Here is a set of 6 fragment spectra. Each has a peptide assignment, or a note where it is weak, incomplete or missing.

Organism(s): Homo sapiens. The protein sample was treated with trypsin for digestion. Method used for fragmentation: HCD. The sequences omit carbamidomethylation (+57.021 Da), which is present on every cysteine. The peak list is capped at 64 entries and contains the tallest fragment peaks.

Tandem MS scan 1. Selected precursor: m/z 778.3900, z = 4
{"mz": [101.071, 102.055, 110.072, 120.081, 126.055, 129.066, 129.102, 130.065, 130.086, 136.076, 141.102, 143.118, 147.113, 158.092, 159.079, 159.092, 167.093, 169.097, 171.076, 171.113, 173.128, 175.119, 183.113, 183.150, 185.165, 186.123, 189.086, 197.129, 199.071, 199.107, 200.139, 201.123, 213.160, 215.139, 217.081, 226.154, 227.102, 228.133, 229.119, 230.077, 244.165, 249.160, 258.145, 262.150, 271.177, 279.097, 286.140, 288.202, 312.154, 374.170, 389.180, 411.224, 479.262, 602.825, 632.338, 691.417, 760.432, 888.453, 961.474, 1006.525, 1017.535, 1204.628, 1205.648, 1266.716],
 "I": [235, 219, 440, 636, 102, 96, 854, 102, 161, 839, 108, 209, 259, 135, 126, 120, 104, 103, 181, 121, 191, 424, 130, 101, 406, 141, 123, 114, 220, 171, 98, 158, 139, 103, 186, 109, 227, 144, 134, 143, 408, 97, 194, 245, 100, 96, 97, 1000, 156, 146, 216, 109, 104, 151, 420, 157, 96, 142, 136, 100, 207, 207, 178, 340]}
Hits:
- ESIVQVHIEVLDENDN[Deamidated]APEFAKPYQPK [25%]
- ESIVQVHIEVLDEN[Deamidated]DNAPEFAKPYQPK [25%]
- ESIVQVHIEVLDENDNAPEFAKPYQPK isolated at M+1 [5%]
Measured neutral mass: 3109.531 Da
What each peak is (best match): imm. Q = 101.07, a_1 = 102.06, imm. H = 110.07, imm. F = 120.08, y_1-H2O = 129.10, y_1-NH3 = 130.09, imm. Y = 136.08, y_1 = 147.11, a_2 = 189.09, b_2-H2O = 199.07, b_2 = 217.08, y_2-H2O = 226.15, y_2 = 244.17, b_3-H2O = 312.15, internal PEF = 374.17, internal PYQ = 389.18, b_4-H2O = 411.22, internal VHIE = 479.26, y_10++ = 602.83, y_5 = 632.34, y_6 = 760.43, b_9-H2O = 1017.54, y_10 = 1204.63

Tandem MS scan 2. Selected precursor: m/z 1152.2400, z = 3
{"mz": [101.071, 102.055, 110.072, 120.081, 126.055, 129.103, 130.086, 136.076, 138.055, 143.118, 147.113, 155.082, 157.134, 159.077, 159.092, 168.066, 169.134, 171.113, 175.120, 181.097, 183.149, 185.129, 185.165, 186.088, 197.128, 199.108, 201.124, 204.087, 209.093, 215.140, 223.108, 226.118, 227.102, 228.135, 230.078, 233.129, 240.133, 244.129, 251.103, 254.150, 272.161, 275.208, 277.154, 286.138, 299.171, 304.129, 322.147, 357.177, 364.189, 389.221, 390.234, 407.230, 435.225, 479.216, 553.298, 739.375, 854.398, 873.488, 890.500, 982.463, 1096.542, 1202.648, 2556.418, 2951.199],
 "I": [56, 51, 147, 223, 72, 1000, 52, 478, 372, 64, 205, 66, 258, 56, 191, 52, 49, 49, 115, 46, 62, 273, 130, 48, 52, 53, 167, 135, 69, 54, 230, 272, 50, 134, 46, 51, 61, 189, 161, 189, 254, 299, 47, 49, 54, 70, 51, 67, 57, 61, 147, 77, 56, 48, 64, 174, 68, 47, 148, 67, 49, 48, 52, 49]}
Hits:
- LASYLDKVQALEEANNDLEN[Deamidated]KIQDWYDKK [25%]
- LASYLDKVQALEEANN[Deamidated]DLENKIQDWYDKK [20%]
- LASYLDKVQALEEAN[Deamidated]NDLENKIQDWYDKK [20%]
- LASYLDKVQ[Deamidated]ALEEANNDLENKIQDWYDKK [10%]
Measured neutral mass: 3453.698 Da
What each peak is (best match): imm. Q = 101.07, imm. E = 102.06, y_1-H2O = 129.10, y_1-NH3 = 130.09, imm. Y = 136.08, y_1 = 147.11, a_2 = 157.13, imm. W = 159.09, b_2 = 185.13, b_3-H2O = 254.15, b_3 = 272.16, y_2 = 275.21, y_4++ = 277.15, internal VQA = 299.17, internal IQD = 357.18, internal SYL = 364.19, y_3 = 390.23, a_4 = 407.23, b_4 = 435.23, internal SYLD = 479.22, y_4 = 553.30, y_5 = 739.38, y_6 = 854.40, b_8 = 890.50, y_7 = 982.46

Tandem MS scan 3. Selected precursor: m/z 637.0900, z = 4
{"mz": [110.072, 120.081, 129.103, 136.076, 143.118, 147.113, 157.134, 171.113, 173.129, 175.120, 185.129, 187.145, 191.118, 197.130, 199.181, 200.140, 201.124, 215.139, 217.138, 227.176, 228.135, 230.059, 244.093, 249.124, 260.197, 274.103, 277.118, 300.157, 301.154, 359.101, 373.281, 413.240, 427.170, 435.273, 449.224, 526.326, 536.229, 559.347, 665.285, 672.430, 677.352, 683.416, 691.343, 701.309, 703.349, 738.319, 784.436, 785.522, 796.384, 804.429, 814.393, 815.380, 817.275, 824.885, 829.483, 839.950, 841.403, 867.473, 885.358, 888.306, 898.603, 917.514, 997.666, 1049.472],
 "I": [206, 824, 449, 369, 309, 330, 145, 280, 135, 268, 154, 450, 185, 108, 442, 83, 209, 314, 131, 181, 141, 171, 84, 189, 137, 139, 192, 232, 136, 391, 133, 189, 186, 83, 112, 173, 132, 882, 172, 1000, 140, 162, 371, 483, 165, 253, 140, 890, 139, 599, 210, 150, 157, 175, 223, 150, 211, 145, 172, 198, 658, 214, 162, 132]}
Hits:
- VATAQDDITGDGTTSN[Deamidated]VLIIGELLK [50%]
- VATAQDDITGDGTTSNVLIIGELLK isolated at M+1 [40%]
Organism: Homo sapiens
Measured neutral mass: 2544.331 Da
What each peak is (best match): y_1-H2O = 129.10, a_2 = 143.12, y_1 = 147.11, b_2 = 171.11, y_3++ = 187.15, y_2 = 260.20, internal TGD = 274.10, internal IGE = 300.16, y_3 = 373.28, internal IIGE = 413.24, y_5 = 559.35, y_6 = 672.43, b_7 = 701.31, y_7 = 785.52, b_8-H2O = 796.38, b_8 = 814.39, y_8 = 898.60, y_9 = 997.67

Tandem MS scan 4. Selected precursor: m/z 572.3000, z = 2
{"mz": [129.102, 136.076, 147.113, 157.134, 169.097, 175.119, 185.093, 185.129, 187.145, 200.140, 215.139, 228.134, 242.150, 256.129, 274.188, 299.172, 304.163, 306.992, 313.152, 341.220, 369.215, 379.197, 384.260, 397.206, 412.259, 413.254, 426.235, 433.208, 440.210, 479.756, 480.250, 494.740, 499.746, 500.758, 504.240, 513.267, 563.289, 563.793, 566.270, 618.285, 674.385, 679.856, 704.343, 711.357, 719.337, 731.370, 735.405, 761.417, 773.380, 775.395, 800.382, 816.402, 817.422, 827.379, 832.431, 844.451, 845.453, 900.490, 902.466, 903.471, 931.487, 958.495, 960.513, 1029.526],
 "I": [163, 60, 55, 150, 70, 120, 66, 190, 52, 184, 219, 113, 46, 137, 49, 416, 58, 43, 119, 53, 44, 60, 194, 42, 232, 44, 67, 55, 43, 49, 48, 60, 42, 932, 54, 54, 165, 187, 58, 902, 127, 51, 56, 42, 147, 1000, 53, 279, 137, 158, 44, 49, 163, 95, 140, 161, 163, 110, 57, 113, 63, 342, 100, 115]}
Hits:
- LANLINAEER isolated at M+1 [90%]
Molecular formula: C48H83N15O17
Monoisotopic mass: 1141.6091 Da
Explained intensity: 48%
Organism: Homo sapiens
Measured neutral mass: 1142.585 Da (M+1 peak)
Residues whose order the peaks leave open: none
What each peak is: a_2 = 157.13, y_1 = 175.12, b_2 = 185.13, internal NL-CO = 200.14, internal NL = 228.13, b_3 = 299.17, y_2 = 304.16, internal NLI = 341.22, a_4 = 384.26, b_4 = 412.26, y_3 = 433.21, y_8++ = 479.76, y_4 = 504.24, y_5 = 618.29, y_6 = 731.37, y_7 = 844.45, y_7 iso1 = 845.45, y_8 = 958.50, y_9 = 1029.53

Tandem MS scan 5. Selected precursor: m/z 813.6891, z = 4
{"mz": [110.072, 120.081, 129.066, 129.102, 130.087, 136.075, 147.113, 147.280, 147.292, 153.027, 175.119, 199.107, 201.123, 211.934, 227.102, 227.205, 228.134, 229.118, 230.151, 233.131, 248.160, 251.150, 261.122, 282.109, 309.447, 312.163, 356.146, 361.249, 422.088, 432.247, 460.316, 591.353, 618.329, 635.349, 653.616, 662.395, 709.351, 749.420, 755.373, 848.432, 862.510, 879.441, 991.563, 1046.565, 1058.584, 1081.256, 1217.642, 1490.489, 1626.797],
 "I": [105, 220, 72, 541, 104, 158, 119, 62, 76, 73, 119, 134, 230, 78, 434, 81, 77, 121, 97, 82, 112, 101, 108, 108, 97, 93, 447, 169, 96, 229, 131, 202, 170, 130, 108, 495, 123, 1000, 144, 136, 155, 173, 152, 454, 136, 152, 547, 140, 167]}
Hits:
- KTKPYIQVDIGGGQTKTFAPEEISAMVLTK isolated at M+1 [85%]
Molecular formula: C146H240N36O45S
Monoisotopic mass: 3249.7319 Da
Explained intensity: 51%
Organism: Homo sapiens
Measured neutral mass: 3250.727 Da (M+1 peak)
Residues whose order the peaks leave open: K1-T2, K3-A19, P20-E21
What each peak is: imm. F = 120.08, y_1-H2O = 129.10, y_1-NH3 = 130.09, imm. Y = 136.08, y_1 = 147.11, internal IGG = 228.13, b_2 = 230.15, y_2 = 248.16, internal PEE = 356.15, y_3 = 361.25, y_4 = 460.32, y_5 = 591.35, y_6 = 662.40, y_7 = 749.42, y_8 = 862.51, y_9 = 991.56, y_11 = 1217.64

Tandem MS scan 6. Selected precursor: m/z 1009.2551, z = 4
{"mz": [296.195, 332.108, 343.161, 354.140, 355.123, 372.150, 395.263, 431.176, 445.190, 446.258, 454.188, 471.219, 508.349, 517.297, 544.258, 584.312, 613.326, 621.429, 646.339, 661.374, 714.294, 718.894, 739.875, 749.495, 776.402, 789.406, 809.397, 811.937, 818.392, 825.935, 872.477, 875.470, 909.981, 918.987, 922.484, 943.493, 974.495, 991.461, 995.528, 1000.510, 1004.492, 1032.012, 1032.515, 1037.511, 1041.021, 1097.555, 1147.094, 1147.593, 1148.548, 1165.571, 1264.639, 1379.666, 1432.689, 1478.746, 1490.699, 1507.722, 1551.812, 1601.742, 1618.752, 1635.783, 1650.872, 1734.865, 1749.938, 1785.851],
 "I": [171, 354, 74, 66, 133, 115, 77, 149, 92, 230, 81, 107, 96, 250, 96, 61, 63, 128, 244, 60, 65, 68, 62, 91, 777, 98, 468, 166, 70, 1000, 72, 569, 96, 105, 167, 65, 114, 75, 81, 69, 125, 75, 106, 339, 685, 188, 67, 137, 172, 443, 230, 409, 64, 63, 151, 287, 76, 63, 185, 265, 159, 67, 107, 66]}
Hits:
- [Acetyl]-M[Oxidation]LVVLLQGTREEDDVVSEDLVQQDVQDLYEAGELK [90%]
Molecular formula: C173H281N43O65S
Monoisotopic mass: 4032.9725 Da
Explained intensity: 43%
Organism: Homo sapiens
Measured neutral mass: 4032.991 Da
Residues whose order the peaks leave open: M1-L20, G32-K35
What each peak is: internal SED = 332.11, internal QDV = 343.16, internal QQD = 372.15, internal VSED = 431.18, internal SEDL = 445.19, y_4 = 446.26, internal VQQD = 471.22, y_5 = 517.30, y_6 = 646.34, y_7 = 809.40, y_14++ = 818.39, y_8 = 922.48, y_9 = 1037.51, y_10-NH3 = 1148.55, y_10 = 1165.57, y_11 = 1264.64, y_12 = 1379.67, y_13-NH3 = 1490.70, y_13 = 1507.72, y_14-NH3 = 1618.75, y_14 = 1635.78, y_15 = 1734.87, b_31-H2O++ = 1785.85